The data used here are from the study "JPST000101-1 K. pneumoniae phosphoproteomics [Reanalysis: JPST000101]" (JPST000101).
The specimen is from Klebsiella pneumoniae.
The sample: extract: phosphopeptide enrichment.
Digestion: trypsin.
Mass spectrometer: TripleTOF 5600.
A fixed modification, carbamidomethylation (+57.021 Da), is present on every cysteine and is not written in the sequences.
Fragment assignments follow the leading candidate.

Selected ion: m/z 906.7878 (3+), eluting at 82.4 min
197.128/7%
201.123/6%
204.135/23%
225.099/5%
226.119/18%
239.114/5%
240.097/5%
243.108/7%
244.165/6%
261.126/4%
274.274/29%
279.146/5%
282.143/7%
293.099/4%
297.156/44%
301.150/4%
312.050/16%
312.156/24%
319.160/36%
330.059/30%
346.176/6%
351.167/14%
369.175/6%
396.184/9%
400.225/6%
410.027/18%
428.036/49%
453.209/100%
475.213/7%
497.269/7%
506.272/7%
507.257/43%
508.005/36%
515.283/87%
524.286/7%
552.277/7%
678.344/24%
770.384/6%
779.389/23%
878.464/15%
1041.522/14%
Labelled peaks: internal PV = 197.128; internal TV = 201.123; y2 = 204.135; internal HT = 239.114; internal ANG = 243.108; b3 = 282.143; y3-H2O = 301.150; internal PVD = 312.156; y3 = 319.160; internal PVDG = 369.175; b4 = 396.184; y4-H2O = 400.225; b5 = 453.209; y5-H2O = 497.269; y5 = 515.283; b6 = 552.277; y6 = 678.344; y7 = 779.389; y8 = 878.464; y9 = 1041.522
Proposed sequence: [-17.0265]-QVANGVVDAFVHTVEQYVTYPVDGK (strong, 90%)
PTMs: cyclisation to pyroglutamate on the N-terminus | Molecular formula: C124H184N30O39 | Monoisotopic mass: 2717.3337 Da | Precursor error: +2.9 ppm | Cleavages seen: 11 of 24 | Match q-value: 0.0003 | Order taken from the database: Q1-A3, V7-Q16, P21-V22, G24-K25